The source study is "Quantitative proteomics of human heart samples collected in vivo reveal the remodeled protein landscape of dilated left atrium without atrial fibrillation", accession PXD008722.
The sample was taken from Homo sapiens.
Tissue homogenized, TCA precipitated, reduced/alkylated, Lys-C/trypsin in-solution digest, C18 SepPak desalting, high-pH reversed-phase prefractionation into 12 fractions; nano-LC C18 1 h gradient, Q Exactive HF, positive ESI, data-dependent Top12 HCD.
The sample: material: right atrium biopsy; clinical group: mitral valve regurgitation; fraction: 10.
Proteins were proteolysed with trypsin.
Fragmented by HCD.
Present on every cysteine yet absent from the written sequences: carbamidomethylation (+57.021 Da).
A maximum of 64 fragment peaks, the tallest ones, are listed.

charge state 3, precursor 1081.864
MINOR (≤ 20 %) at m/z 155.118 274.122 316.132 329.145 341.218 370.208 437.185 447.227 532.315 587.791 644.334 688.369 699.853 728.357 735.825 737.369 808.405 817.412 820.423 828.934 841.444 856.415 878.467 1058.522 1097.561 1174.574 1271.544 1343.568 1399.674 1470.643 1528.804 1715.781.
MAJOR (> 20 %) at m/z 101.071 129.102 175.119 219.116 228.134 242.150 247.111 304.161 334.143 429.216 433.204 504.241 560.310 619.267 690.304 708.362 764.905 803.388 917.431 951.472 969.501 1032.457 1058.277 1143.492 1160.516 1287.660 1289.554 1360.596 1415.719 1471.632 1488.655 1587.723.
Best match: M(ox)VSLLQEKNDLQLQVQAEQDNLADAEER - 99%
Monoisotopic mass: 3242.5725 Da | Matched intensity: 85% | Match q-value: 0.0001 | Source protein: Myosin-7 (MYH7, P12883) | Taxon: Homo sapiens | Precursor neutral mass: 3242.570 Da
Annotated peaks:
101.071 → imm. Q
175.119 → y1
219.116 → a2
228.134 → int. QV
242.150 → int. LQ
247.111 → b2
304.161 → y2
316.132 → b3-H2O
329.145 → int. QAE
334.143 → b3
341.218 → int. LQV
370.208 → int. QLQ
429.216 → b4-H2O
433.204 → y3
447.227 → b4
504.241 → y4
532.315 → a5
560.310 → b5
587.791 → b10++
619.267 → y5
644.334 → b11++
688.369 → b6
690.304 → y6
699.853 → b12-NH3++
708.362 → b12++
735.825 → y13-H2O++
764.905 → b13++
803.388 → y7
817.412 → b7
820.423 → b14-NH3++
828.934 → b14++
878.467 → b15++
917.431 → y8
969.501 → b17-NH3++
1032.457 → y9
1097.561 → b19-H2O++
1143.492 → y10-NH3
1160.516 → y10
1174.574 → b10
1271.544 → y11-H2O
1287.660 → b11
1289.554 → y11
1343.568 → y12-NH3
1360.596 → y12
1415.719 → b12
1470.643 → y13-H2O
1471.632 → y13-NH3
1488.655 → y13
1528.804 → b13
1587.723 → y14
1715.781 → y15